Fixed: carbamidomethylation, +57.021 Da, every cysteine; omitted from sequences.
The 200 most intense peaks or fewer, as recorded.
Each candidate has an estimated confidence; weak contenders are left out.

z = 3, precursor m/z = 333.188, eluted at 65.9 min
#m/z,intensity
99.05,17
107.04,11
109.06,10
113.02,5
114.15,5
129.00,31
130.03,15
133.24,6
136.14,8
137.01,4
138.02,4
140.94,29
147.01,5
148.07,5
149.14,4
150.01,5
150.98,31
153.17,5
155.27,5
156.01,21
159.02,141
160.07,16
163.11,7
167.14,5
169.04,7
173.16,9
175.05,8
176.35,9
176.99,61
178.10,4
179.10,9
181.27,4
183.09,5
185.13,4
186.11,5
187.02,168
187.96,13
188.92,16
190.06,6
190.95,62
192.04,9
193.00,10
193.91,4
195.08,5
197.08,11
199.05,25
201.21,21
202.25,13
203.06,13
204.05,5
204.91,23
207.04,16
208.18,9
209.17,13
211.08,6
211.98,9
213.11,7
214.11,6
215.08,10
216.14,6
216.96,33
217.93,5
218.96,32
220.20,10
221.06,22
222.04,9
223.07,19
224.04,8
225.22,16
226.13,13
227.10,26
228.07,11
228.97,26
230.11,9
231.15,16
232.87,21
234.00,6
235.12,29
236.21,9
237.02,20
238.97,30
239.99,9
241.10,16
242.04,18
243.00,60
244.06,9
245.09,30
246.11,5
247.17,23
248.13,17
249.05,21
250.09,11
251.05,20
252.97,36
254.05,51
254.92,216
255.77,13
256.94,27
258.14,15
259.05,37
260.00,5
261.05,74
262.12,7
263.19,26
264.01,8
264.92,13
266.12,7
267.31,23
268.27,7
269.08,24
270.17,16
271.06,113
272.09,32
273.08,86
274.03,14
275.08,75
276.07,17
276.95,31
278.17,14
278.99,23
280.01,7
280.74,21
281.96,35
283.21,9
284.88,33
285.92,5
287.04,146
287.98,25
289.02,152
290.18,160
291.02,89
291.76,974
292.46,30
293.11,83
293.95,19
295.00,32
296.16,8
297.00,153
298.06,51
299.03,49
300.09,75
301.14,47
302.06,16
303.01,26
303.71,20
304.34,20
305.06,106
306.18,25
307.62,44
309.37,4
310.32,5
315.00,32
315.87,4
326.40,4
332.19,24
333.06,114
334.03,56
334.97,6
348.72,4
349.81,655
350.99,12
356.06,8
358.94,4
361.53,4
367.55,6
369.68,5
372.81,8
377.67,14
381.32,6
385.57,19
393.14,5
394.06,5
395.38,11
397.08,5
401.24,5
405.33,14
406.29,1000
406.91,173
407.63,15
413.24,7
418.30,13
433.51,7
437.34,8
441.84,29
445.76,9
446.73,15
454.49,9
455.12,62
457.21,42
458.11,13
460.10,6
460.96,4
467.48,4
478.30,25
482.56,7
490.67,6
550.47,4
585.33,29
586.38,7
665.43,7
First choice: DAIIKMGIH
Certainty: 0.99
Formula: C44H76N12O12S | Calculated mass: 996.5426 Da | Share of listed intensity explained: 31% | Cleavages seen: 6 of 8 | Protein: Sexual differentiation process putative subtilase-type proteinase isp6 (isp6, P40903) | Position in protein: 436-444 | Species: Schizosaccharomyces pombe
Fragment assignments: 156.01 = y1, 269.08 = y2, 457.21 = y4, 585.33 = y5, 293.11 = y5²⁺, 349.81 = y6²⁺, 406.29 = y7²⁺, 187.02 = b2, 300.09 = b3, 271.06 = b5²⁺, 159.02 = a2, 458.11 = y4+i, 586.38 = y5+i

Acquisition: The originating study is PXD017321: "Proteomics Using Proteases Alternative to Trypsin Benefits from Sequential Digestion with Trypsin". Species: Schizosaccharomyces pombe OY26. Sample conditions: strain: oy26; material: whole cell lysate; extract: in-gel digest with AspN. The enzyme used for digestion was Asp-N. The instrument in this experiment was LTQ Orbitrap Elite; ions were fragmented by CID. Fragment m/z values are accurate only to about 0.5.